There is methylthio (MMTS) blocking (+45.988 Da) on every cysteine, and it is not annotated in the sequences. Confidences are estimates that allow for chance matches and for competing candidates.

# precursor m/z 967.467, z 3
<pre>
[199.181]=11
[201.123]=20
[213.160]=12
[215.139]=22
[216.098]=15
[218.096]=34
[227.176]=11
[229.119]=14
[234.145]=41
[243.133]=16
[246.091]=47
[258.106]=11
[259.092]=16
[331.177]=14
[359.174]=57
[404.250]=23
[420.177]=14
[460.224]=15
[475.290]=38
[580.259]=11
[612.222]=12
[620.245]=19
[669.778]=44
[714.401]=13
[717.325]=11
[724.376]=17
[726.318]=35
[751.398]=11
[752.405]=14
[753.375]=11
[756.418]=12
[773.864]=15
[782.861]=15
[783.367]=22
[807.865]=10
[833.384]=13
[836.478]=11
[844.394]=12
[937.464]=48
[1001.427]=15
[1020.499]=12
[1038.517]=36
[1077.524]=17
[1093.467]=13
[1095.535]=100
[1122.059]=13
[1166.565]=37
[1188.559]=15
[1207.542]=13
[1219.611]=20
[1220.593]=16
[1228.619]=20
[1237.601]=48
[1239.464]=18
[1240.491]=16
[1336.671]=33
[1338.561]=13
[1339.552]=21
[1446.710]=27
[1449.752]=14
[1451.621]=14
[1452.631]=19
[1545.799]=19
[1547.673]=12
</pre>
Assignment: NMITGTSQADCAVLIVAAGTGEFEAGISK [0.99]
Modifications: only the fixed ones | Monoisotopic mass: 2899.3766 Da | Intensity explained: 65% | Backbone bonds with an ion: 17 of 28 | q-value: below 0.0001 | From protein: Elongation factor 1-alpha (LOC103514985, A0A1S3DCE5) | Residues: 101-129 | Protein's organism: Diaphorina citri | Precursor neutral mass: 2899.379 Da | Residues the ladder does not order: N1-M2, G5-Q8, A9-A12, G21-E22, F23-E24, G26-I27, S28-K29
Fragment matches: 234.15 y2, 404.25 y4, 475.29 y5, 751.40 y7, 937.46 y9, 1038.52 y10, 1095.54 y11, 1166.57 y12, 1237.60 y13, 1336.67 y14, 1449.75 y15, 246.09 b2, 359.17 b3, 460.22 b4, 833.38 b8, 1239.46 b12, 1338.56 b13, 1451.62 b14, 1020.50 y10-H2O, 1077.52 y11-H2O, 1219.61 y13-H2O, 1220.59 y13-NH3, 1545.80 y16-NH3, 1001.43 b10-H2O, 1547.67 b15-NH3, 218.10 a2, 331.18 a3, 199.18 int(LI-CO), 201.12 int(IS), 213.16 int(VL), 215.14 int(IT), 216.10 int(SQ), 227.18 int(LI), 258.11 int(EAG), 1452.63 b14 iso1

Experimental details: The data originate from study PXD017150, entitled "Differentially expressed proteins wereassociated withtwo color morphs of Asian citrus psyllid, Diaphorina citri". The sample was prepared from Diaphorina citri. Proteolysis was carried out with trypsin. The spectra were recorded on Q Exactive.